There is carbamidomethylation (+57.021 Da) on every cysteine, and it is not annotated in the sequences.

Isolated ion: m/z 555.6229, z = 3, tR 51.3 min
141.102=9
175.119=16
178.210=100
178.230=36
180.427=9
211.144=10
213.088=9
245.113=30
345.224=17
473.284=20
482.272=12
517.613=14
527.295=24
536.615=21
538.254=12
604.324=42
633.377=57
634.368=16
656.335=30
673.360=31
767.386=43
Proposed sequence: REQLEK(+114.04)YMQAVR (confident, 99%)
Chemical formula: C70H117N23O22S; Precursor error: +0.3 ppm; Cleavages seen: 7 of 11; Protein match: Sorting nexin-17 (SNX17, Q15036); Position in protein: 76-87; Species: Homo sapiens; Order taken from the database: R1-L4, A10-V11
Assignments: y1 (175.12), y3 (345.22), y4 (473.28), b4 (527.30), y5 (604.32), b5 (656.34), y6 (767.39)

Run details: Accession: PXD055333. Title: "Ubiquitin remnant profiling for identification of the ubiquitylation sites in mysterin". Sample species: Homo sapiens. The sample: strain: HEK293T; material: cells; genotype: mysterin wild type overexpression; extract: K-ε-GG ubiquitin remnant peptide enrichment. The proteins were cleaved with trypsin. Setup: Orbitrap Fusion Lumos, HCD.